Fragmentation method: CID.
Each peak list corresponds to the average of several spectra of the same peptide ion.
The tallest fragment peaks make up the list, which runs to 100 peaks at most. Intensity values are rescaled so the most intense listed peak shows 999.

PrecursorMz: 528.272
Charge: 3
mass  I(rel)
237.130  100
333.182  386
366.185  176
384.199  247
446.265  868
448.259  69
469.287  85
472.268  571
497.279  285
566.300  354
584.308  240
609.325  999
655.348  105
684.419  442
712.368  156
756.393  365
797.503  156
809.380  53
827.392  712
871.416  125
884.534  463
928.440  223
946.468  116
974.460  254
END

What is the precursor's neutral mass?
Applying (m/z − 1.00728) × 3 yields 1581.794 Da.

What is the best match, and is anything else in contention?
HVFLSAGDFYLASR
Confidence: firm

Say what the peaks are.
b2	237.130
y3	333.182
b3-H2O	366.185
b3	384.199
y4	446.265
a4	469.287
b4	497.279
b5-H2O	566.300
b5	584.308
y5	609.325
b6	655.348
b7	712.368
y6	756.393
b8-H2O	809.380
b8	827.392
y7	871.416
y8	928.440
a9	946.468
b9	974.460

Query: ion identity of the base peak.
m/z 609.325 is y5: the last 5 residues (YLASR), charge 1+.

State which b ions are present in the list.
b2, b3, b4, b5, b6, b7, b8 and b9.

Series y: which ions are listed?
y3, y4, y5, y6, y7 and y8.